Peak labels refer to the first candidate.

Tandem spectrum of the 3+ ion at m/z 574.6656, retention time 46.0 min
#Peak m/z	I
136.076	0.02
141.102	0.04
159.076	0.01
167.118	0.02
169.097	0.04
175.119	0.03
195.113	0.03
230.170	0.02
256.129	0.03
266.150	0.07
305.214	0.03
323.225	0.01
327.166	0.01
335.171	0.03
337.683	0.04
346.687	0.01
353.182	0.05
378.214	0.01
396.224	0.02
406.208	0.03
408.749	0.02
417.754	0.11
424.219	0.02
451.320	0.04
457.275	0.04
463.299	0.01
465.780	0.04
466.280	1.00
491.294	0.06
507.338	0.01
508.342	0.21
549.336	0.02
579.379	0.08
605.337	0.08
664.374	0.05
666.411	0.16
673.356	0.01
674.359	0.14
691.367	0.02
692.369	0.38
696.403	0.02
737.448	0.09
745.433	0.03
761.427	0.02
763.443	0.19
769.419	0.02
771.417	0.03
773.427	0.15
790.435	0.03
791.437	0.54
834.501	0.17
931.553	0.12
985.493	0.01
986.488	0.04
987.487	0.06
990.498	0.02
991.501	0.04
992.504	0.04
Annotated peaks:
- 451.320: y1+ +K[TMTpro]
- 508.342: y2+ +G
- 579.379: y3+ +A
- 666.411: y4+ +S
- 737.448: y5+ +A
- 834.501: y6+ +P
- 417.754: y6++
- 931.553: y7+ +P
- 466.280: y7++
- 491.294: b1+ +[TMTpro]-W
- 605.337: b2+ +N
- 692.369: b3+ +S
- 791.437: b4+ +V
- 408.749: y6-H2O++
- 457.275: y7-H2O++
- 674.359: b3-H2O+
- 773.427: b4-H2O+
- 463.299: a1+
- 664.374: a3+
- 763.443: a4+
- 141.102: int. PA-CO
- 159.076: int. AS
- 167.118: int. PP-CO
- 169.097: int. PA
- 195.113: int. PP
- 256.129: int. PAS
- 266.150: int. PPA
- 327.166: int. PASA
- 353.182: int. PPAS
- 424.219: int. PPASA
- 305.214: intact tag
Assignment: [TMTpro]-WNSVPPASAGK[TMTpro] (99%)
Modifications: a TMTpro tag on the N-terminus and a TMTpro tag on K11
Theoretical neutral mass: 1720.9757 Da
Mass error: -0.5 ppm
Explained intensity: 85%
Bond coverage: 10 of 10
Observed mass: 1720.975 Da

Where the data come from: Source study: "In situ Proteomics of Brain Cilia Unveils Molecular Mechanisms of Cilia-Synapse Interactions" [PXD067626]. Organism(s): Mus musculus. Conditions of this sample: extract: streptavidin-enriched biotinylated proteins; fraction: fraction 10. Enzymatic digestion was performed using trypsin. The experiment used HCD for fragmentation.